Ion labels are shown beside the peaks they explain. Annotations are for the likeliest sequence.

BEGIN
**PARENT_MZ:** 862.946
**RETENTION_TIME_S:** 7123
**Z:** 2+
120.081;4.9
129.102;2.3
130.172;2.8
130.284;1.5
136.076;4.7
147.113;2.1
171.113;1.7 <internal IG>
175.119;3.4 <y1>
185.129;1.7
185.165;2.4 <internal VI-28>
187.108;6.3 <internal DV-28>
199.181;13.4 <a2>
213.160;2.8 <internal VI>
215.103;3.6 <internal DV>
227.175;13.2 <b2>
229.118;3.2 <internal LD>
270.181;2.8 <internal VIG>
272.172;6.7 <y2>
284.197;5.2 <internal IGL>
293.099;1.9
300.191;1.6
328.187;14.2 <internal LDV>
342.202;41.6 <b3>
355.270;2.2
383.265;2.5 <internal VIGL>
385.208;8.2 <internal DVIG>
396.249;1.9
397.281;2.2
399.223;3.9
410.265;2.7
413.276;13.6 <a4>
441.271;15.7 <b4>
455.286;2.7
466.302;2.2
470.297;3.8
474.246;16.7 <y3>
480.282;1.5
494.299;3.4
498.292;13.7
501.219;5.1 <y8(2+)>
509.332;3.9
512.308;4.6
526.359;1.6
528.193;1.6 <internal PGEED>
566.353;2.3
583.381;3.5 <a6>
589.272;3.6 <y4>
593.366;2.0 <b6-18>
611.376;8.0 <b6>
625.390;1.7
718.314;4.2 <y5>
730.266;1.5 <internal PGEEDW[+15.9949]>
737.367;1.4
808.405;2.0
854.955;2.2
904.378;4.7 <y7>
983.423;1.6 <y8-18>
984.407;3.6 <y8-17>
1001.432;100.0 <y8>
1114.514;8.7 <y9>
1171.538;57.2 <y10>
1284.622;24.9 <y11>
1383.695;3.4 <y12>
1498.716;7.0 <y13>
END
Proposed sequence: ILDVIGLPGEEDW[+15.9949]PR
Reliability: very likely
Chemical formula: C78H121N19O25
Calculated mass: 1723.8781 Da
Backbone bonds with an ion: 12 of 14
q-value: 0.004
Order not shown by the fragments: G9-E10

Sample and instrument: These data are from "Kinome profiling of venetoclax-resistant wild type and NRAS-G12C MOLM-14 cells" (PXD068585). Sample organism: Homo sapiens. Sample conditions: strain: MOLM-14; material: cells; genotype: NRAS G12C; extract: multiplexed kinase inhibitor bead enrichment. Proteins were cut into peptides with trypsin. These are HCD spectra acquired on Q Exactive HF.